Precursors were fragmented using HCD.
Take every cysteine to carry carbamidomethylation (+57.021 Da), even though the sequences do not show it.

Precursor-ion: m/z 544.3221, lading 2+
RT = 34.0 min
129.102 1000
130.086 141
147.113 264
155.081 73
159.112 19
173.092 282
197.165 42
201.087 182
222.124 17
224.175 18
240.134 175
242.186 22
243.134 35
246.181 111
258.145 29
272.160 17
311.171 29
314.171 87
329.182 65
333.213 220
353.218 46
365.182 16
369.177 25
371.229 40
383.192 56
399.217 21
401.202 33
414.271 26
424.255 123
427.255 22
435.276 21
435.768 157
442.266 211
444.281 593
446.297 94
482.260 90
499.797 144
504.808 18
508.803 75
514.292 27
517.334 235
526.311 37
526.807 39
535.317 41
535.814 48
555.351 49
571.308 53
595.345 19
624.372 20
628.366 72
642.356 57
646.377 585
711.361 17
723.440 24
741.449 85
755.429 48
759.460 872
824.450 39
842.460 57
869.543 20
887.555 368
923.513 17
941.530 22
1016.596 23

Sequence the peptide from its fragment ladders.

The uncharged mass of the precursor at m/z 544.3221 (2+) is 1086.630 Da.

The y series goes from the C-terminus, and its starting value is water plus a proton (19.018):
y1 147.113: +128.095 = K
y2 246.181: +99.068 = V
y3 333.213: +87.032 = S
y4 446.297: +113.084 = L/I
y5 517.334: +71.037 = A
y6 646.377: +129.043 = E
y7 759.460: +113.083 = L/I
y8 887.555: +128.095 = K
y9 1016.596: +129.041 = E
Gap from the last y ion to MH+: 71.04 = A

Beginning at a proton (1.007), read the b ions from the N-terminus:
b2 201.087: +200.080 = a gap (could be A + E, in either order)
b3 329.182: +128.095 = K
b4 442.266: +113.084 = L/I
b5 571.308: +129.042 = E
b7 755.429: +184.121 = a gap (could be A + L/I, in either order)
b8 842.460: +87.031 = S
b9 941.530: +99.070 = V
Step from the last b ion to MH+ less water: 128.10 = K

Matched peptide: AEKLEALSVK. Calculated mass: 1086.628 Da. The steps do not tell L from I, so the letters chosen there are not shown by the ladders.

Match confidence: 99%
Matched peaks:
y1-H2O+	129.102
y1-NH3+	130.086
y1+	147.113
a2+	173.092
b2+	201.087
internal EK-H2O	240.134
internal KL	242.186
internal LE	243.134
y2+	246.181
internal EK	258.145
internal ALS	272.160
b3-H2O+	311.171
internal LEA	314.171
b3+	329.182
y3+	333.213
y7-H2O++	371.229
internal EALS	401.202
a4+	414.271
b4-H2O+	424.255
internal LEAL	427.255
y8-H2O++	435.276
y8-NH3++	435.768
b4+	442.266
y8++	444.281
y4+	446.297
y9-H2O++	499.797
y9++	508.803
y5+	517.334
precursor-H2O++	535.317
precursor-NH3++	535.814
b5+	571.308
y6-H2O+	628.366
y6+	646.377
y7-H2O+	741.449
b7+	755.429
y7+	759.460
b8-H2O+	824.450
b8+	842.460
y8-H2O+	869.543
y8+	887.555
b9-H2O+	923.513
b9+	941.530
y9+	1016.596